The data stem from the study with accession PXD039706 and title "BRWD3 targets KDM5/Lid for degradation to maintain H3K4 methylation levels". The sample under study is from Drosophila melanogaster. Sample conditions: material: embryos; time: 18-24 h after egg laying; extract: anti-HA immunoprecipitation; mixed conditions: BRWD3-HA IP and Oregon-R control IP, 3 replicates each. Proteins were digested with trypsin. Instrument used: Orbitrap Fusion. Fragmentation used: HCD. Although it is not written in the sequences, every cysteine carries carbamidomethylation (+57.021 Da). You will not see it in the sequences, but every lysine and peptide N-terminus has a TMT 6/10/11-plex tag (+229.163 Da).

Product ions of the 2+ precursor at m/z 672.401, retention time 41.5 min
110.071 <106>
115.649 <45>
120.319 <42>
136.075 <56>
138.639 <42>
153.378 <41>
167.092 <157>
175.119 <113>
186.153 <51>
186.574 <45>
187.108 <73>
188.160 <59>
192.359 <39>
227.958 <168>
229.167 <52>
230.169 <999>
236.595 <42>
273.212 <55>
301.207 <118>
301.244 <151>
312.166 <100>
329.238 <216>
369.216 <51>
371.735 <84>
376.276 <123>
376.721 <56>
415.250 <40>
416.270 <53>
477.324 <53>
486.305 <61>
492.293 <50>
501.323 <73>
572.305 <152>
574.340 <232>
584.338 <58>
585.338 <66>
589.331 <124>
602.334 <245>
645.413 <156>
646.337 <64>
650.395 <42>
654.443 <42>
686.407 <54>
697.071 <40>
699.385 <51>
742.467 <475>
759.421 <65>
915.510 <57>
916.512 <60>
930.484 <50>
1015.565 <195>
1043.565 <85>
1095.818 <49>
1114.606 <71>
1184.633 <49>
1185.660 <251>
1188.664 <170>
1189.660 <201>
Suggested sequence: VSGEPPATK
Match confidence: confident, 99%
Competing matches: none
Modified residues: only the fixed ones | Intensity explained: 47% | Backbone bonds with an ion: 6 of 8 | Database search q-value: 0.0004 | From protein: Bent, isoform F (bt, D1YSG0) | Residues: 4114-4122 | Observed mass: 1342.787 Da
Ions assigned: whole tag 230.17; y5 742.47; b4 602.33; a4 574.34; b1 329.24; y8 1015.57; y4 645.41; a1 301.24; y1 376.28; y5++ 371.74; y2 477.32; b2 416.27; b5 699.39